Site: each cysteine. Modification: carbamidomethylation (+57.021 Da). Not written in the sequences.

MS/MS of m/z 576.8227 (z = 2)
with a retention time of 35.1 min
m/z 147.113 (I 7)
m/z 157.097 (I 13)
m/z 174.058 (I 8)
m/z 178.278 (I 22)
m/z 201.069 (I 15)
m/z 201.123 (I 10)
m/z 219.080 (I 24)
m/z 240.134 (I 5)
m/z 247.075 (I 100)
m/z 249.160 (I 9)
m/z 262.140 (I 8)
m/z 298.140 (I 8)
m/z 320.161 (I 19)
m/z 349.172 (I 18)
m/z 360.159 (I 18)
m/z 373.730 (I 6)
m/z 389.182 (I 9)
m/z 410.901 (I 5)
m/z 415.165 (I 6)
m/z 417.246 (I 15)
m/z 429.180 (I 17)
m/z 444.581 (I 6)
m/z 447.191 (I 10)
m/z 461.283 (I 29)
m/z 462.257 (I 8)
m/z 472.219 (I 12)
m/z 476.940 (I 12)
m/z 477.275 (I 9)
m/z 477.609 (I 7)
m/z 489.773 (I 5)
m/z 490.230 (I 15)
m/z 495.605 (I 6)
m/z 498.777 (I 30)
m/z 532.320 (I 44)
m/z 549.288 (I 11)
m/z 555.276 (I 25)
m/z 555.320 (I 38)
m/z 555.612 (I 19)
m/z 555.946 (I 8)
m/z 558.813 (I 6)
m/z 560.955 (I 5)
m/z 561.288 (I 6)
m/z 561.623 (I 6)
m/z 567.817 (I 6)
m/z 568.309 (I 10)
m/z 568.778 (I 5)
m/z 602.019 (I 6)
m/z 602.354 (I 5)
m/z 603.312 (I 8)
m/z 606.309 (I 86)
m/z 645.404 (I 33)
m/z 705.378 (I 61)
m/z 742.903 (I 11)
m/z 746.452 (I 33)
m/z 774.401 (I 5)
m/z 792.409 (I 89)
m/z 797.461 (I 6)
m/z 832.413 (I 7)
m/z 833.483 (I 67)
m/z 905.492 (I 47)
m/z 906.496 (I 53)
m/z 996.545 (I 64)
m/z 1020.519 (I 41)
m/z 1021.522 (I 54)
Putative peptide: [Carbamyl]-IYSTLAGTRK (0.80)
Identified fragments: 147.113 y1, 157.097 b1, 320.161 b2, 373.730 y7^2, 389.182 b3-18, 417.246 y8^2, 461.283 y4, 489.773 y9-18^2, 490.230 b4-18, 498.777 y9^2, 532.320 y5, 567.817 p-18^2, 568.309 p-17^2, 603.312 b5-18, 645.404 y6, 746.452 y7, 832.413 b8-18, 833.483 y8, 996.545 y9

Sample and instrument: The study covers Homo sapiens and Mus musculus. Conditions of this sample: genotype: JMJD5 wild type. Digestion was done with trypsin. The measurements used Orbitrap Fusion Lumos as the mass spectrometer and HCD for fragmentation.